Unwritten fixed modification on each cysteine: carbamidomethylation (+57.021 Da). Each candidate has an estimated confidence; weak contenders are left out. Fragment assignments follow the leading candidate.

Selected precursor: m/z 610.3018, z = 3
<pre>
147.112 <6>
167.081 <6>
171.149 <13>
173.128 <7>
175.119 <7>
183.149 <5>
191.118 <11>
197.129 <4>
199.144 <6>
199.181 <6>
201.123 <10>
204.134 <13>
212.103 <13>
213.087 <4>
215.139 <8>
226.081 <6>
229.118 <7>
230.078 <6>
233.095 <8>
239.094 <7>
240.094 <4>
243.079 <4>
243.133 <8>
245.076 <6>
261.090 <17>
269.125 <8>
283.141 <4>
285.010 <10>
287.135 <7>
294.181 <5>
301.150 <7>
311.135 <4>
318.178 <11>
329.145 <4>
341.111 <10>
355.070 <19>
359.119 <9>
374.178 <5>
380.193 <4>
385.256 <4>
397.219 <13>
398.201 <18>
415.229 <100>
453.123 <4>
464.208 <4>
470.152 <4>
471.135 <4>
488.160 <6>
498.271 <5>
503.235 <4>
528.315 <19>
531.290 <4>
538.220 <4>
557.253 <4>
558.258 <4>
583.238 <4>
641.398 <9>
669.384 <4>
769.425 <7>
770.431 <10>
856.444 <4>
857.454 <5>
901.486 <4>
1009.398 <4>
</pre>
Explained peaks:
147.112	y1
204.134	y2
318.178	y3
415.229	y4
528.315	y5
641.398	y6
770.431	y7
901.486	y8
199.144	b2
557.253	b5
301.150	y3-NH3
397.219	y4-H2O
398.201	y4-NH3
171.149	a2
201.123	internal-VE-CO
212.103	internal-PN
215.139	internal-EL-CO
229.118	internal-VE
230.078	internal-ND
233.095	internal-EM-CO
243.079	internal-EM-H2O
243.133	internal-EL
245.076	internal-DE
261.090	internal-EM
269.125	internal-PNG
341.111	internal-END-H2O
359.119	internal-END
488.160	internal-ENDE
First choice: VVENDELEMEIIPNGK, 99%
Theoretical neutral mass: 1827.8924 Da | Precursor mass error: -4.8 ppm | Intensity explained: 64% | Bond coverage: 10 of 15 | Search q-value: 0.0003 | From protein: UTP--glucose-1-phosphate uridylyltransferase (MMYC01_210161, A0A175VPZ3) | Location: 353-368 | Observed mass: 1827.884 Da

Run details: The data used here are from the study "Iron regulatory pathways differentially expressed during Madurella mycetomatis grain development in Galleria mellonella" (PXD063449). Species: Madurella mycetomatis. Recorded for this sample: strain: MM55; material: mycelia; treatment: iron limitation; time: 7 days; medium: iron-deplete yeast nitrogen base with glucose and glutamine, pH 6.5; extract: SDS lysate, FASP tryptic digest. Proteolysis: trypsin. Fragmentation by HCD; spectra measured on Q Exactive.